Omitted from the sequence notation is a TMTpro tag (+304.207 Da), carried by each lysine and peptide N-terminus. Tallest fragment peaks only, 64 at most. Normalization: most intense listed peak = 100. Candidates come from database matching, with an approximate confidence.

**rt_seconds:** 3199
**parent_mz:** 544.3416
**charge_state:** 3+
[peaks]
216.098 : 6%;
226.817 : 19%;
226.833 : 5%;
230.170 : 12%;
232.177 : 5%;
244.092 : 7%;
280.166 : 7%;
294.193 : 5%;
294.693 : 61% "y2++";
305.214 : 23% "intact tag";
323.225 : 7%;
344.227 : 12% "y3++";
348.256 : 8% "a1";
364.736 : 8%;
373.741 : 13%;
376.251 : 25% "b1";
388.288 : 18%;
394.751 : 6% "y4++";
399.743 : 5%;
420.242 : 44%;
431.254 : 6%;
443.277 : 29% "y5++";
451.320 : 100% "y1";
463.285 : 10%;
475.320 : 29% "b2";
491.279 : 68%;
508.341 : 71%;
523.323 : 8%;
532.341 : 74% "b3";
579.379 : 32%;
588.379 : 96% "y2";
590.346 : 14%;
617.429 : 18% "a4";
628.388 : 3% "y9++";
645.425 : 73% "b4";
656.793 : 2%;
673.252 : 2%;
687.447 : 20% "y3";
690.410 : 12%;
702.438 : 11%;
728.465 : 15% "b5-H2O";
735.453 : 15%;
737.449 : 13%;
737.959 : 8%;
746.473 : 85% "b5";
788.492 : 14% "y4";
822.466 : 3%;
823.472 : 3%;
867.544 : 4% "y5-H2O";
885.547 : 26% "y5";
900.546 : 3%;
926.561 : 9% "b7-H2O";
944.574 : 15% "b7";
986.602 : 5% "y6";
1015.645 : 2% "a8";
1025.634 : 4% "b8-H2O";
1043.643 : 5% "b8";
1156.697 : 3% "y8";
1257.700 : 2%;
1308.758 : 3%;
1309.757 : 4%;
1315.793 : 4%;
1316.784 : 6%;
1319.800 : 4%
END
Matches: {"AVGLTPTVHK": 0.99}
Elemental formula: C62[13C]14H129N15[15N]4O19 | Monoisotopic mass: 1630.0063 Da | Explained intensity: 62% | Backbone bonds with an ion: 9 of 9 | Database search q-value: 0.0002 | Organism: Bdellovibrio bacteriovorus

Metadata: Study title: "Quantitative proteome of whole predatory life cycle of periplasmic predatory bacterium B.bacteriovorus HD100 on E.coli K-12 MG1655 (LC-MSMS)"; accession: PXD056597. Sample species: Bdellovibrio bacteriovorus HD100. The sample: strain: HD100 and K-12 MG1655; material: cell pellet; genotype: wild type; medium: Ca/HEPES buffer. Proteolysis was carried out with trypsin. Data acquired on Orbitrap Fusion Lumos.